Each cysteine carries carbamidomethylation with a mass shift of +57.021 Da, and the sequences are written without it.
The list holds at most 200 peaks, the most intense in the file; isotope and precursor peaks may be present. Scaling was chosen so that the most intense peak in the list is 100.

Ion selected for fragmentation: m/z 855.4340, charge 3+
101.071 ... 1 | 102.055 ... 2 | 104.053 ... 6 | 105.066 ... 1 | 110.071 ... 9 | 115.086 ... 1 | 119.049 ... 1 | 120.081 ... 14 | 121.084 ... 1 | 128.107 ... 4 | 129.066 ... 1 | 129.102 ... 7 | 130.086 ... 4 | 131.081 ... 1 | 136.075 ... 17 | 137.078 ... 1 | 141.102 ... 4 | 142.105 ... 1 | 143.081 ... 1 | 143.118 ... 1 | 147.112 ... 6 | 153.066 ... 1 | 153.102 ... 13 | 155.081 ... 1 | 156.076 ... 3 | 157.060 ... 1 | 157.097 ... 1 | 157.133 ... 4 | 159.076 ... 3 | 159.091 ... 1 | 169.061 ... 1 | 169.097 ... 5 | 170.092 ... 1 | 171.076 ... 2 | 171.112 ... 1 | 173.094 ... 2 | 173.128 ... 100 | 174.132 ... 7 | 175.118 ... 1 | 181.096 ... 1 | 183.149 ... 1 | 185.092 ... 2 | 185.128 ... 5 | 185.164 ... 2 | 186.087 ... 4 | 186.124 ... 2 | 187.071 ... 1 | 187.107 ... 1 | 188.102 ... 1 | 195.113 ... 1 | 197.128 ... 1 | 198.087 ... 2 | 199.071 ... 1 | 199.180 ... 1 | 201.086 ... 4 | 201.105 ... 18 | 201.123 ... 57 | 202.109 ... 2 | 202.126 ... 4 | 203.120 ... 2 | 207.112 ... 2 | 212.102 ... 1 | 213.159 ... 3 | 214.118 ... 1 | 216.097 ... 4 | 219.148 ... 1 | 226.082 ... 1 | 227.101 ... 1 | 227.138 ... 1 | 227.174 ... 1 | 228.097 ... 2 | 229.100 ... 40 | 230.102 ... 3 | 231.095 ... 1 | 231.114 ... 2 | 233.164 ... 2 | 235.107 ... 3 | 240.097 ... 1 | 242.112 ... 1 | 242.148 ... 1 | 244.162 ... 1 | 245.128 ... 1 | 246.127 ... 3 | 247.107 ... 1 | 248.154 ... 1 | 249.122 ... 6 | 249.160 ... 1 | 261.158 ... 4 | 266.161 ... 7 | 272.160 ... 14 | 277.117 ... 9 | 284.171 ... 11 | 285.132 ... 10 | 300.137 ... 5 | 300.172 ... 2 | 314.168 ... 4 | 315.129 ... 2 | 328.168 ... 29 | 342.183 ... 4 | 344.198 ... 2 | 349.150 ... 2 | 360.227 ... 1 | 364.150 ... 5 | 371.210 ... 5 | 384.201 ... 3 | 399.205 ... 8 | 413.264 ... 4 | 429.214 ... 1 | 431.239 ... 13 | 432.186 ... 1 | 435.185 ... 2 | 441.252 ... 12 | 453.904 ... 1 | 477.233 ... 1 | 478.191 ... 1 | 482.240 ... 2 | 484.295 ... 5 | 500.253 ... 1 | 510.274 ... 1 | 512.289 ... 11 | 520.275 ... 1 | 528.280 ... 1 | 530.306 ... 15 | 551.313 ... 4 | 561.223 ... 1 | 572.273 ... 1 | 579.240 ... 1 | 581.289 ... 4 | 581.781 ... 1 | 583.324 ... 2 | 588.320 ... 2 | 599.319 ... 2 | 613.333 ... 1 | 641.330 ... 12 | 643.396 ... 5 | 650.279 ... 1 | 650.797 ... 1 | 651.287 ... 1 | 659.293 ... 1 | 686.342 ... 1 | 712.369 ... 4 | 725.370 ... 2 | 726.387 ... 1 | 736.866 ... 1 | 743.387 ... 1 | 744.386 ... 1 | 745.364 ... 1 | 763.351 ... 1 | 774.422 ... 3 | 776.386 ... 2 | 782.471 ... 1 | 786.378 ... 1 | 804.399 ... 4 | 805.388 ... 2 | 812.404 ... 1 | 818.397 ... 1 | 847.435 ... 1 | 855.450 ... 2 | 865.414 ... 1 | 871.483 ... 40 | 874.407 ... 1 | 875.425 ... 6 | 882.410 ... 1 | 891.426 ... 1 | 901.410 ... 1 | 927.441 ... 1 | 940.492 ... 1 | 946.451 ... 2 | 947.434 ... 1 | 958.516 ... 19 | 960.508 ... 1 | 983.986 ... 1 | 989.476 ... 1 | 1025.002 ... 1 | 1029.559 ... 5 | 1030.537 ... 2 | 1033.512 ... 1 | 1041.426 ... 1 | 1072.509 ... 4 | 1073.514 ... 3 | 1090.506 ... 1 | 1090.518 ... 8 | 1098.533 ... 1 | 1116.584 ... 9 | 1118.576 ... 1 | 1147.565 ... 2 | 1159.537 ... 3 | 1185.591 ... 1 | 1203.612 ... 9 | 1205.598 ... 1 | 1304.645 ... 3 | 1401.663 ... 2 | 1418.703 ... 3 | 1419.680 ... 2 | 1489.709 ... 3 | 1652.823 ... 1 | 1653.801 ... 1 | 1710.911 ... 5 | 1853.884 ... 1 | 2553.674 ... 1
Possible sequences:
1. SIAPMVLAEYANTSSASPMIVFHK [secure, 99%]
Elemental formula: C115H182N28O34S2; Precursor mass error: -0.5 ppm; Bond coverage: 17 of 23
Annotation:
Imm-E	102.055
Imm-M	104.053
Imm-H	110.071
Imm-F	120.081
Imm-F M+1	121.084
y1-18	129.102
y1-17	130.086
int(SA-28)	131.081
Imm-Y	136.075
Imm-Y M+1	137.078
int(AP-28)	141.102
int(AP-28) M+1	142.105
y1	147.112
int(SP-28)	157.097
int(IA-28)	157.133
int(SA)	159.076
int(AP)	169.097
a2	173.128
a2 M+1	174.132
int(SP)	185.092
int(IA)	185.128
int(VL-28)	185.164
int(AN)	186.087
int(NT-28)	188.102
int(NT-18)	198.087
int(AE)	201.086
int(PM-28)	201.105
b2	201.123
int(PM-28) M+1	202.109
b2 M+1	202.126
int(MV-28)	203.120
int(YA-28)	207.112
int(VL)	213.159
int(NT)	216.097
int(PM)	229.100
int(PM) M+1	230.102
int(MV)	231.114
int(YA)	235.107
a3	244.162
y2-18	266.161
b3	272.160
y2	284.171
int(FH)	285.132
int(APM)	300.137
int(LAE)	314.168
int(PMV)	328.168
int(PMI)	342.183
int(MVL)	344.198
int(YAN)	349.150
int(IVF)	360.227
int(AEY)	364.150
int(VFH)	384.201
int(APMV)	399.205
int(SPMI)	429.214
y3	431.239
int(AEYA)	435.185
int(PMVL)	441.252
int(LAEY)	477.233
int(EYAN)	478.191
b5-18	482.240
b5	500.253
int(PMVLA)	512.289
y4	530.306
int(PMIVF)	588.320
b6	599.319
int(PMVLAE)	641.330
y5	643.396
y14-17^2	736.866
y15-17^2	818.397
y7	871.483
y16^2	891.426
y8	958.516
y9	1029.559
y20^2	1098.533
y10	1116.584
y11	1203.612
y13	1418.703

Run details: Digested with trypsin. These spectra were measured on Q Exactive. Multiply charged fragments may be listed at their singly charged m/z, since the data were charge-deconvoluted.